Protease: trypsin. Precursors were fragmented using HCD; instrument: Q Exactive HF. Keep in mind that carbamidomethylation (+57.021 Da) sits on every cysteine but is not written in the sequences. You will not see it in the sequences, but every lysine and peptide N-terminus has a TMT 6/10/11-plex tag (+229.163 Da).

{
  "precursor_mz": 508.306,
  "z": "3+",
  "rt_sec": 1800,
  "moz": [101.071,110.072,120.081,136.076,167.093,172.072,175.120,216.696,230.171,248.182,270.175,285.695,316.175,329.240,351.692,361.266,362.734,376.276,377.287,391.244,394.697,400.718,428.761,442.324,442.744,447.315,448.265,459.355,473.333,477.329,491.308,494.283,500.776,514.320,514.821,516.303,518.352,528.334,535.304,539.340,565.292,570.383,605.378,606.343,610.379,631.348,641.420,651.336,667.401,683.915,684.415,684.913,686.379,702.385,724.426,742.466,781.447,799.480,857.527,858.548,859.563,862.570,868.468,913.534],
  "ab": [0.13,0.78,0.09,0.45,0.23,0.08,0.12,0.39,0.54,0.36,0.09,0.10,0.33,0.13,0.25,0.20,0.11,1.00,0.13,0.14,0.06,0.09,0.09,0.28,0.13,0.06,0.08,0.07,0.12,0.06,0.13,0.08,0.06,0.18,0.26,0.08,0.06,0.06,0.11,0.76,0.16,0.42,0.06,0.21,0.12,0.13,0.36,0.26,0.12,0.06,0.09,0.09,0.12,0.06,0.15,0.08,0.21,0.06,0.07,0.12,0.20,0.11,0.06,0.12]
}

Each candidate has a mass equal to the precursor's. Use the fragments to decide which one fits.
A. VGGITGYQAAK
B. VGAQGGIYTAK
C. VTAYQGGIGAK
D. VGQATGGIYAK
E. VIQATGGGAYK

E fits best.

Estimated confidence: 99%
Peaks accounted for: 101.071 = imm(Q) | 136.076 = imm(Y) | 172.072 = internal GGG | 230.171 = whole tag | 270.175 = y2²⁺ | 329.240 = b1 | 376.276 = y1 | 442.324 = b2 | 539.340 = y2 | 570.383 = b3 | 610.379 = y3 | 641.420 = b4 | 667.401 = y4 | 724.426 = y5 | 742.466 = b5 | 781.447 = y6 | 913.534 = b8